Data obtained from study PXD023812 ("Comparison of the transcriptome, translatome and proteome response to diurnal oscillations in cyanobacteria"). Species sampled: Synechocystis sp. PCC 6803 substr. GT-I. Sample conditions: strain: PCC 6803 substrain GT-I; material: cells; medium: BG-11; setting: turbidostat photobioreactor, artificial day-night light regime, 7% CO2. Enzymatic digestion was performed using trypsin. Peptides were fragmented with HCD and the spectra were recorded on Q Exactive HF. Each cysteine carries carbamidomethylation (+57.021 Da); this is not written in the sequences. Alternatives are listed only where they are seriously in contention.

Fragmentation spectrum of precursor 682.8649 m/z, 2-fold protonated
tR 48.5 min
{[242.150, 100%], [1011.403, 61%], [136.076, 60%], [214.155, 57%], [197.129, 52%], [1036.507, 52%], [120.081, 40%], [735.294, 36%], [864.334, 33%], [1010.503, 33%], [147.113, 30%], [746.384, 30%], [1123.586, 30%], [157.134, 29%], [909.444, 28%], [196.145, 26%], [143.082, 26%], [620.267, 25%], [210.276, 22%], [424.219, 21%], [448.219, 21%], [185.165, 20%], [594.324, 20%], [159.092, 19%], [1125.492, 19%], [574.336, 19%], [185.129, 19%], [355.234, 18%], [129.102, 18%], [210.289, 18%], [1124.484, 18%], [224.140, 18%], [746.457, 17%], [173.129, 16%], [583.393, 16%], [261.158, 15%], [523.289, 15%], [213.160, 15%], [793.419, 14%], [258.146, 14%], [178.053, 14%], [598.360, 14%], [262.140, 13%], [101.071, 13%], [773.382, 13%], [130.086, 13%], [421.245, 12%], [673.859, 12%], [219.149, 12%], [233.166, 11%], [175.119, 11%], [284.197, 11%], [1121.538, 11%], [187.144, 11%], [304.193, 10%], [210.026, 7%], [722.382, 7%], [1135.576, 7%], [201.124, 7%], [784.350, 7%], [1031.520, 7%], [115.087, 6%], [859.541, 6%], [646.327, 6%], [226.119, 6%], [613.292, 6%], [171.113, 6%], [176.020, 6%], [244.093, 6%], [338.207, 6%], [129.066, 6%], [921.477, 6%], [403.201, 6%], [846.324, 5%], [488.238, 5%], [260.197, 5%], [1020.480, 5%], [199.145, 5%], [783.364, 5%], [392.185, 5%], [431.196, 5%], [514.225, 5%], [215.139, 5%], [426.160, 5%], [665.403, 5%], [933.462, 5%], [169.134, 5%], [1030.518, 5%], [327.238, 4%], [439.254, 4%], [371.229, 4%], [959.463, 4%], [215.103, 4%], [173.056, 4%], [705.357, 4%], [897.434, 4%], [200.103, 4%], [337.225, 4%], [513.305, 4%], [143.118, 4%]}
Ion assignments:
- y1 +K, 147.11
- y2 +I, 260.20
- y4 +WQ, 574.34
- y6 +GD, 746.38
- y7 +Y, 909.44
- y8 +T, 1010.50
- y9 +L, 1123.59
- b2 +QI, 242.15
- b3 +L, 355.23
- y1-H2O, 129.10
- y1-NH3, 130.09
- y3-NH3, 371.23
- b2-H2O, 224.14
- b3-H2O, 337.23
- b3-NH3, 338.21
- b4-NH3, 439.25
- b7-H2O, 773.38
- b8-H2O, 959.46
- a1, 101.07
- a2, 214.16
- a3, 327.24
- prec-H2O²⁺, 673.86
- imm Y, 136.08
- imm W, 159.09
Candidate: QILTYGDWQIK
Conf.: 0.99
PTMs: none; Molecular formula: C64H97N15O18; Share of listed intensity explained: 35%; Backbone bonds with an ion: 7 of 10; Species: Synechocystis sp.